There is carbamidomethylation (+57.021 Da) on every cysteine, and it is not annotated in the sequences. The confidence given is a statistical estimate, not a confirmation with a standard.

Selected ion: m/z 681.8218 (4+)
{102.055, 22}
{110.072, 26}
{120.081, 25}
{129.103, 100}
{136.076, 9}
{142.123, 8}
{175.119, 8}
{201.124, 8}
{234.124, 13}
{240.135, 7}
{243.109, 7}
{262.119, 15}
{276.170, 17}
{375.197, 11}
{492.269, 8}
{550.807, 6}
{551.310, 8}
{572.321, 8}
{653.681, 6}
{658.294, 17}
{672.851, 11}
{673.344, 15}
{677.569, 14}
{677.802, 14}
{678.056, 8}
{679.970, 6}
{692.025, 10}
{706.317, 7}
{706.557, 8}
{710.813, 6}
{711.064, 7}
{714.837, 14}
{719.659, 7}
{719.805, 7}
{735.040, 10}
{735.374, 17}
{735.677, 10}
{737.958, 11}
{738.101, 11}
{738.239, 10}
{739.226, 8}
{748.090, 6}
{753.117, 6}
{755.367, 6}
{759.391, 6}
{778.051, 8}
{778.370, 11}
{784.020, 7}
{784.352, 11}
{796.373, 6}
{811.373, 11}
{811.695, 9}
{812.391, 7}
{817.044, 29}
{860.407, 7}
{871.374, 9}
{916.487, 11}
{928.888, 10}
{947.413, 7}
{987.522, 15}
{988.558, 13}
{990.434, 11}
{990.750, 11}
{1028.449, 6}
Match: FKVEVHKN(+0.98)NQGGFHLNQMEQDHS, probability 45%
Peak labels:
243.109  y2
871.374  y15(2+)
928.888  y16(2+)
784.020  y20(3+)
817.044  y21(3+)
276.170  b2
492.269  b8(2+)
812.391  b14(2+)
735.374  b13-NH3(2+)
677.569  precursor-NH3(4+)
262.119  internal-GGF
102.055  imm. E
110.072  imm. H
120.081  imm. F
784.352  y20(3+) 13C

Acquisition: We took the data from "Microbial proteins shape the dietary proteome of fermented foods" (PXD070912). The sample: material: tempeh; extract: SDS lysate, S-Trap tryptic peptides. Enzyme used for proteolysis: trypsin. Acquired on Orbitrap Exploris 480 with HCD.